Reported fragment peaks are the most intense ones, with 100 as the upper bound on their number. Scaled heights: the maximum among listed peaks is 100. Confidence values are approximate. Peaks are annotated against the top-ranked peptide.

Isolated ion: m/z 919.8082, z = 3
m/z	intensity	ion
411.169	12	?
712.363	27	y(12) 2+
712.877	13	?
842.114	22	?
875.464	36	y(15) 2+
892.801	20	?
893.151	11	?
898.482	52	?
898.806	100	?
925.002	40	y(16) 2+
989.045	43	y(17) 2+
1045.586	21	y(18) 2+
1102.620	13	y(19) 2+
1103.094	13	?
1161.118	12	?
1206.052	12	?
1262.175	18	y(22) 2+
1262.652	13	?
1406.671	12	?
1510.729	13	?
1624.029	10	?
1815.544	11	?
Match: SM[Oxidation]GFDNLKVNVIPVSQQQAQERPR
Posterior probability: 0.90
Chemical formula: C117H193N37O38S
Error: -0.0 ppm
Explained intensity: 38%
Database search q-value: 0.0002
Source protein: 40S ribosomal protein S17 (ASPBRDRAFT_55138, A0A1L9UJK7)
Measured neutral mass: 2756.403 Da
Residues whose order the peaks leave open: S1-M2, G3-D5, N10-I12, P13-R24

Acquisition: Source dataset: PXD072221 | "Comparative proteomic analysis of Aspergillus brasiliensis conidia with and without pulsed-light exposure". Taxonomy: Aspergillus brasiliensis CBS 101740. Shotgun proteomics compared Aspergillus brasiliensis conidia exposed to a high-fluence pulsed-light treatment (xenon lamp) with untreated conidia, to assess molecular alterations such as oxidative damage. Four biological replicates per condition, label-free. Sample conditions: strain: CBS 101740; material: conidia; treatment: pulsed light; dose: 1.24 J/cm2. Proteins were subjected to digestion with trypsin. Note that the instrument was Q Exactive HF.